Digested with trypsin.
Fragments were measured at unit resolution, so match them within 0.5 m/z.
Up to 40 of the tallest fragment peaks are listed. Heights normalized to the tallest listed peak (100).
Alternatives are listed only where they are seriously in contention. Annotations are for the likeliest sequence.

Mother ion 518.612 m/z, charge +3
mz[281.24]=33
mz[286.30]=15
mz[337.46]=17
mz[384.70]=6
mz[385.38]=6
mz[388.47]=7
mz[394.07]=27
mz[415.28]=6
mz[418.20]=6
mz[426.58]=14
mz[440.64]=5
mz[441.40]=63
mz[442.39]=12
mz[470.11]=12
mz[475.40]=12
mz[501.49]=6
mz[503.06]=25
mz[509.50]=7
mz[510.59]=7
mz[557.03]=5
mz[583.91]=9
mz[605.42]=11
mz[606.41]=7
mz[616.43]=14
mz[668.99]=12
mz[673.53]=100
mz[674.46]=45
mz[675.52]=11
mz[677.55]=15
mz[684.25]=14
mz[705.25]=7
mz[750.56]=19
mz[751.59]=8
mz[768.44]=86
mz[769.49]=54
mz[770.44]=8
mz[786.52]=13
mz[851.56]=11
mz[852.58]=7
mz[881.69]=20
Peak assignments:
y3 +IQK 388.47
y4 +L 501.49
y5 +D 616.43
y6 +G 673.53
y6^2+ 337.46
y7 +I 786.52
y7^2+ 394.07
y8^2+ +Y 475.40
y9^2+ +Y 557.03
y11^2+ +QI 677.55
b5 605.42
b6 +Y 768.44
b7 +I 881.69
b7^2+ 441.40
b8^2+ +G 470.11
b10^2+ +DL 583.91
y6 13C 674.46
b6 13C 769.49
Ranked matches:
* AEQIYYIGDLIQK - firm, 99%
Mods: none
Calculated mass: 1552.8137 Da
Share of listed intensity explained: 68%
Bond coverage: 8 of 12
Residues the ladder does not order: A1-E2, Q3-I4, I11-K13